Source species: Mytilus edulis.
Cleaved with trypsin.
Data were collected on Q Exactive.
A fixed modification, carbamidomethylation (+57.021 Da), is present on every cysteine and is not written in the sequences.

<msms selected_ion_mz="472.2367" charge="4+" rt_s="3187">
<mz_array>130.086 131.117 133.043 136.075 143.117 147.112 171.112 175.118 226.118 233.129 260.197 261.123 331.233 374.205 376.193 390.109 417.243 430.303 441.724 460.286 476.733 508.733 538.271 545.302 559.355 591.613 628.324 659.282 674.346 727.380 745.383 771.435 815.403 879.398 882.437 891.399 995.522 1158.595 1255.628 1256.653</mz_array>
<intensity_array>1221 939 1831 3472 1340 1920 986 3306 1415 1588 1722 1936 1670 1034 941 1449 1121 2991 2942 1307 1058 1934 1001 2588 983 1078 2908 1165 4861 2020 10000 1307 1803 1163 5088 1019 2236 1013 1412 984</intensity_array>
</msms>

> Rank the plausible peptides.
ICGGDKPYLHAEQLER
Conf.: high

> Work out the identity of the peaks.
133.043  C(cam) immonium
136.075  Y immonium
175.118  y1
233.129  PY-CO internal
261.123  PY internal
374.205  PYL internal
390.109  CGGD internal
417.243  y3
441.724  y7++
538.271  y14+++
545.302  y4
591.613  y15+++
628.324  y10++
674.346  y5
745.383  y6
882.437  y7
891.399  b8
995.522  y8
1158.595  y9
1255.628  y10